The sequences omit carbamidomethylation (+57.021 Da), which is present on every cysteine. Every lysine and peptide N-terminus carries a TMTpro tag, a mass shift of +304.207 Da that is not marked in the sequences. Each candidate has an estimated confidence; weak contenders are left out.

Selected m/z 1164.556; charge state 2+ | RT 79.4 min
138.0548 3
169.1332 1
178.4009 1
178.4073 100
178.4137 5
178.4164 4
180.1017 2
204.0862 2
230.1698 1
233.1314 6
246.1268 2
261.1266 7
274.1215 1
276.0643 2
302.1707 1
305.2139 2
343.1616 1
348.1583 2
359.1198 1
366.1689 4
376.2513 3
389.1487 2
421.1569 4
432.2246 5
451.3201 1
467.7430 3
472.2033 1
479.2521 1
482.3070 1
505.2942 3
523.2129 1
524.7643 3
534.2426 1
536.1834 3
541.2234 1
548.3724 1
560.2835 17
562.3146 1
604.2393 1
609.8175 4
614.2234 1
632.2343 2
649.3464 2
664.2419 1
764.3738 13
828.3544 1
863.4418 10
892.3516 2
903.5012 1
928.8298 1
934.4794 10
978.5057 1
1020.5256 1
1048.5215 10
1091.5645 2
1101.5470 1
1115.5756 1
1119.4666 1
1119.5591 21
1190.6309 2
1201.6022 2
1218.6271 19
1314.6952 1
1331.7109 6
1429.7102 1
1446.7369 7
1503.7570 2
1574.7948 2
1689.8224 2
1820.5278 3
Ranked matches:
1. AEGSDVANAVLDGADCIM[Oxidation]LS [confident, 99%]
PTMs: oxidation on M18
Matched intensity: 43%
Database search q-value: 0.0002
Source protein: Pyruvate kinase PKM (PKM, P14618)
Residues: 343-362
Protein's organism: Homo sapiens
Measured neutral mass: 2327.097 Da
Termini: one end was not made by the enzyme
Order taken from the database: M18-S20
Explained peaks:
302.1707 y3-CH4SO
305.2139 intact tag
348.1583 y3-H2O
359.1198 int. DGAD
366.1689 y3
376.2513 b1
389.1487 int. DCI
421.1569 int. CIM[Oxidation]
479.2521 y4
505.2942 b2
534.2426 int. CIM[Oxidation]L
536.1834 int. DCIM[Oxidation]
562.3146 b3
649.3464 b4
764.3738 b5
863.4418 b6
934.4794 b7
1020.5256 a8
1048.5215 b8
1091.5645 a9
1101.5470 b9-H2O
1119.5591 b9
1190.6309 a10
1201.6022 b10-NH3
1218.6271 b10
1314.6952 b11-NH3
1331.7109 b11
1429.7102 b12-NH3
1446.7369 b12
1503.7570 b13
1574.7948 b14
1689.8224 b15

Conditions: Organism: Homo sapiens. The sample: strain: HCT116; material: cell lysate; extract: soluble fraction after 48-58 °C heat gradient; multiplexed treatments: water control, O-acetyl-ADP-ribose, ADP-ribose, nicotinamide, NAD, AMP (1 mM each). The proteins had been digested by trypsin. Setup: Orbitrap Fusion Lumos, HCD.